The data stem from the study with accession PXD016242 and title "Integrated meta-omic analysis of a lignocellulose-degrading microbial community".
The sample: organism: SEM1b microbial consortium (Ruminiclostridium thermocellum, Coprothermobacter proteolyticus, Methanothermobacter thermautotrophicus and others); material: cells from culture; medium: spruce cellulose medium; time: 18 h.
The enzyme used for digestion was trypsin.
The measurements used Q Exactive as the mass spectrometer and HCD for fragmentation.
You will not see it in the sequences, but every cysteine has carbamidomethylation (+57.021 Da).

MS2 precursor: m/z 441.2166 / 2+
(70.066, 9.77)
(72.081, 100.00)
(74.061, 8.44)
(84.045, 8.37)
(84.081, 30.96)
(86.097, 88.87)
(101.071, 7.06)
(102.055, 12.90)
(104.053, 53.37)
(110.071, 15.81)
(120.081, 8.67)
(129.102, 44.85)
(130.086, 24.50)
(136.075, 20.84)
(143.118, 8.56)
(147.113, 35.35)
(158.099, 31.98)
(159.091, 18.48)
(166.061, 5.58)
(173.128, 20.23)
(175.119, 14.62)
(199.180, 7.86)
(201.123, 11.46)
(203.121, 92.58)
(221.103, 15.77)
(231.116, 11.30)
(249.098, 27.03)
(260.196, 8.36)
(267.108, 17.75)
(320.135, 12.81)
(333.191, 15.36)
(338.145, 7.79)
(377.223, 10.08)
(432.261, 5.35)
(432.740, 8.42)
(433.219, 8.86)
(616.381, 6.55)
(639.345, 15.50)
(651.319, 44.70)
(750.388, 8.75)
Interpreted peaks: 175.119 [y1 +R], 651.319 [y6], 750.388 [y7 +V], 231.116 [b2 +MV], 203.121 [a2], 72.081 [imm V], 74.061 [imm T], 104.053 [imm M], 120.081 [imm F]
Best candidate: MVGNTFGR (90%)
Mods: none
Theoretical neutral mass: 880.4225 Da
Precursor mass error: -4.4 ppm
Bonds covered: 3 of 7
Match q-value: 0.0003
Protein: Chorismate synthase (aroC, A3DDD8)
Neutral mass: 880.419 Da